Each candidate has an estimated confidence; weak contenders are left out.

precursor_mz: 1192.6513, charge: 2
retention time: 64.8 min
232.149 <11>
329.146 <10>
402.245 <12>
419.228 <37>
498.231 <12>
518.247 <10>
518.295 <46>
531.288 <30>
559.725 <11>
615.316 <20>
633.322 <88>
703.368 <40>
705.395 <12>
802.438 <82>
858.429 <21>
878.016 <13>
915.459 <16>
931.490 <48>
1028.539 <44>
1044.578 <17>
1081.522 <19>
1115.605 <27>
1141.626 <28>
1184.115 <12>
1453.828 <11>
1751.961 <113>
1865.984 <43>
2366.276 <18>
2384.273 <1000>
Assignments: 402.25 y4, 531.29 y5, 703.37 y7, 802.44 y8, 931.49 y9, 1044.58 y10, 1115.61 y11, 1751.96 y17, 419.23 b4, 518.30 b5, 633.32 b6, 858.43 b8, 915.46 b9, 1028.54 b10, 1141.63 b11, 615.32 b6-H2O, 1184.12 precursor-NH3++, 2384.27 precursor
Rank 1: ATFVVDPQGIIQAIEVTAEGIGR, probable, 90%
Molecular formula: C106H174N28O34 | Error: +5.6 ppm | Intensity explained: 91% | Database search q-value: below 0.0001 | Source protein: Alkyl hydroperoxide reductase C (ahpC, P0AE10) | Location: 121-143 | Species: Escherichia coli | Neutral mass: 2383.288 Da | Residues whose order the peaks leave open: A1-V4, P7-Q8, T17-A18, G20-R23

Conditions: Species listed for the study: Saccharomyces cerevisiae and Escherichia coli str. K-12 substr. W3110. Recorded for this sample: extract: newly synthesised protein eluate (amino acid-blocked streptavidin beads). The digest was prepared with trypsin. Acquisition was done on Bruker Daltonics timsTOF series.